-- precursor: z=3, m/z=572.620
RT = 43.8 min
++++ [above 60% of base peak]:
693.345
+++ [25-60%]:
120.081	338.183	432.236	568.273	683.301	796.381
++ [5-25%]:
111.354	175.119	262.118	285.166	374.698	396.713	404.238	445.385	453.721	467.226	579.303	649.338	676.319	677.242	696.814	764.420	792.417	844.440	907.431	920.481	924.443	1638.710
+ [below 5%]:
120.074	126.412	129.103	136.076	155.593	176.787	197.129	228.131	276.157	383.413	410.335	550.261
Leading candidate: RQFFNVQLDTEYR
Certainty: almost certain, 99%
Also possible: none found
Chemical formula: C77H114N22O23
Intensity explained: 84%
Cleavages seen: 11 of 12
Protein: StAR-related lipid transfer protein 7, mitochondrial (STARD7, Q9NQZ5)
Residues: 177-189
Species: Homo sapiens
Neutral mass: 1714.838 Da
Stretches of unproven order: R1-Q2
Fragment ions: Imm-F at 120.08 | Imm-Y at 136.08 | y1 at 175.12 | FN internal at 262.12 | b2 at 285.17 | y2 at 338.18 | b6++ at 396.71 | a3 at 404.24 | b3 at 432.24 | y7-H2O++ at 453.72 | y3 at 467.23 | y4-H2O at 550.26 | y4 at 568.27 | b4 at 579.30 | b5-NH3 at 676.32 | y5 at 683.30 | b5 at 693.35 | a6 at 764.42 | b6 at 792.42 | y6 at 796.38 | b7 at 920.48 | y7 at 924.44

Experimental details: The analysed material came from Homo sapiens. Dissociation method: HCD.